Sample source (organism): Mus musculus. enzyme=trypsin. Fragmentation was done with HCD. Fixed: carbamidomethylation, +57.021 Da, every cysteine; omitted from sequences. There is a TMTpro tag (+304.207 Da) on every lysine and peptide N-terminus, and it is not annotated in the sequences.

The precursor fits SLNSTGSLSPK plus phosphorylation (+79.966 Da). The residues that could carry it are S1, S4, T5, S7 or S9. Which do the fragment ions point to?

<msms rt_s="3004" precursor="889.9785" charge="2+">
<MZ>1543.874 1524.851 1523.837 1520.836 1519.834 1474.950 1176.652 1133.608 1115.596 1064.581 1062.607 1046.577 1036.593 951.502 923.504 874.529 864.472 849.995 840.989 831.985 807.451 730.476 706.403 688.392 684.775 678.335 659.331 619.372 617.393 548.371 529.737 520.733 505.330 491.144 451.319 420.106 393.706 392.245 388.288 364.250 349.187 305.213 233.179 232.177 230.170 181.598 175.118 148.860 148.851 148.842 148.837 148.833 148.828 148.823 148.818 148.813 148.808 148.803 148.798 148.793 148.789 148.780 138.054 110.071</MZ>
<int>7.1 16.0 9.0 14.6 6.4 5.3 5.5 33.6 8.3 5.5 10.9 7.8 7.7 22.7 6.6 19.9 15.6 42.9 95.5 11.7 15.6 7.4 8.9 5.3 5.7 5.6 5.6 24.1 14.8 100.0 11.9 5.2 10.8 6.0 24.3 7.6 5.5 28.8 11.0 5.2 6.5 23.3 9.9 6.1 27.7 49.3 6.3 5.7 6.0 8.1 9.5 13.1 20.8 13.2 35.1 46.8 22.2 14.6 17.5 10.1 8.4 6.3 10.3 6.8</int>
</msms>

Ion evidence (b7 at 951.502 and b8 at 1064.581) fits S9, not S7. Modification at S9 explains b5 at 807.451, b6 at 864.472 and b7 at 951.502; modification at T5 does not. The evidence from b5 at 807.451, b6 at 864.472 and b7 at 951.502 fits S9 and not S4. The site is S9, that is, SLNSTGSLS(+79.97)PK.

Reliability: 0.99
Explained peaks:
mz,ion
305.213,cleaved tag
364.250,a1
392.245,b1
451.319,y1
505.330,b2
548.371,y2
617.393,y3-H3PO4
619.372,b3
688.392,b4-H2O
706.403,b4
730.476,y4-H3PO4
807.451,b5
840.989,precursor-H3PO4 2+
864.472,b6
874.529,y6-H3PO4
923.504,a7
951.502,b7
1036.593,a8
1046.577,b8-H2O
1062.607,y8-H3PO4
1064.581,b8
1133.608,b9-H3PO4
1176.652,y9-H3PO4